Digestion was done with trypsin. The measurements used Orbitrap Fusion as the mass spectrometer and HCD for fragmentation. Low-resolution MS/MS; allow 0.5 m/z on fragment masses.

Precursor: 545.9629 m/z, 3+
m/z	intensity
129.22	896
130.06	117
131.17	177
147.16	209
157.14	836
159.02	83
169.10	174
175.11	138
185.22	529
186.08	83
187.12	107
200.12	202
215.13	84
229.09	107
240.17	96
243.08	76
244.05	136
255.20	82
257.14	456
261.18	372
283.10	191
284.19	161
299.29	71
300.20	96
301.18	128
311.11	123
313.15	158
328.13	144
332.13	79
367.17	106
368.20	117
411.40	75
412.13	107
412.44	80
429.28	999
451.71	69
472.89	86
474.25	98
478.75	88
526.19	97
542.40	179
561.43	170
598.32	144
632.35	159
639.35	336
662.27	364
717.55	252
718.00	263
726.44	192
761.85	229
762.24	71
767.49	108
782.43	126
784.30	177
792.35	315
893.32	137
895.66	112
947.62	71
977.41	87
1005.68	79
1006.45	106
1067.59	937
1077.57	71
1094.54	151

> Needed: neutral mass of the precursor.
By the relation M = (m/z − 1.00728) × 3, M is 1634.867 Da.

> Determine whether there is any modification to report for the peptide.
None.

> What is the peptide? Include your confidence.
IAQGAKPGEGGQLPANK - secure

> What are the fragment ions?
y1-H2O at 129.22, y2 2+ at 131.17, y1 at 147.16, a2 at 157.14, b2 at 185.22, y4 2+ at 215.13, y2-H2O at 243.08, y2 at 261.18, b3 at 313.15, y3 at 332.13, y4-H2O at 411.40, y4 at 429.28, y5 at 542.40, y12 2+ at 598.32, y14 2+ at 662.27, y15-H2O 2+ at 717.55, y15 2+ at 726.44, y16 2+ at 761.85, y8-NH3 at 767.49, y11 at 1067.59, b12-NH3 at 1077.57, b12 at 1094.54

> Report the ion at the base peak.
That's y4 at m/z 429.28, in other words the last 4 residues (PANK), charge 1+.